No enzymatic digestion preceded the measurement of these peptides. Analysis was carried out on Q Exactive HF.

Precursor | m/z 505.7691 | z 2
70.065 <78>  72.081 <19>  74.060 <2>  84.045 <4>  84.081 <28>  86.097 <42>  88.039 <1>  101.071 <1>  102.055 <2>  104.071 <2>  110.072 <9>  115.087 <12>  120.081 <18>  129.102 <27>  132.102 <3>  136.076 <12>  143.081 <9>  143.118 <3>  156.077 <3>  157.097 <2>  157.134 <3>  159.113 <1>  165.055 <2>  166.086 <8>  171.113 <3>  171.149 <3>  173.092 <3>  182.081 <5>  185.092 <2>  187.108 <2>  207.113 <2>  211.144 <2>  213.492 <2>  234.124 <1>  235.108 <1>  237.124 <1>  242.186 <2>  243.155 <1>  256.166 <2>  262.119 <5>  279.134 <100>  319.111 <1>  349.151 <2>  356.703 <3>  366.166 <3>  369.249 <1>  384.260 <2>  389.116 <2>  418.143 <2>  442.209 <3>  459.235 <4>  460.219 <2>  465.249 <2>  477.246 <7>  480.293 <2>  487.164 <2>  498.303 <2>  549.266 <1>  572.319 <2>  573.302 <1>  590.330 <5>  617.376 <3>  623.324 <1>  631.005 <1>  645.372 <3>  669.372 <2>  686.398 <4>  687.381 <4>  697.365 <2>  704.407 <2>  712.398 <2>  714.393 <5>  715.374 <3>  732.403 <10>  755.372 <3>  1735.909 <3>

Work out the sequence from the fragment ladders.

The precursor, m/z 505.7691 with charge state 2+, has neutral mass 1009.524 Da.

y ions: C-terminus first, starting mass water plus a proton (19.018):
y1 182.081: +163.063 = Y
y2 279.134: +97.053 = P
y3 366.166: +87.032 = S
y? 755.372: +389.206 = an open gap
End of the y ladder to MH+: 255.16 = perhaps R + V (order unknown)

Here is the b series, read from the N-terminus and starting from a proton (1.007):
b2 143.081: +142.074 = a mass that would fit A + A
b3 256.166: +113.085 = L/I
b4 384.260: +128.094 = K
b5 498.303: +114.043 = N
b6 645.372: +147.069 = F
b7 732.403: +87.031 = S
Remaining mass between the last b ion and MH+ - H2O: 260.12 = perhaps L/I + M(+15.99), or P + Y (order unknown)

Sequence with mass gaps: [142.074]LKNFSPY. L = Leu or Ile.

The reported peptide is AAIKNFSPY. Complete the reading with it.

AA weighs 142.074, for the gap of 142.074.
Its calculated mass is 1009.523 Da, and the precursor gives 1009.524.

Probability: 99%
Assignments: P immonium 70.065, K-NH3 immonium 84.081, L/I immonium 86.097, a2 115.087, F immonium 120.081, Y immonium 136.076, b2 143.081, int(SP-CO) 157.097, y1 182.081, int(SP) 185.092, int(FS-CO) 207.113, int(NF-CO) 234.124, int(FS) 235.108, int(IK) 242.186, b3 256.166, int(NF) 262.119, y2 279.134, int(NFS) 349.151, y3 366.166, b4 384.260, int(KNFS) 477.246, b5-H2O 480.293, b5 498.303, a6 617.376, b6 645.372, a7 704.407, b7-H2O 714.393, b7-NH3 715.374, b7 732.403, y6 755.372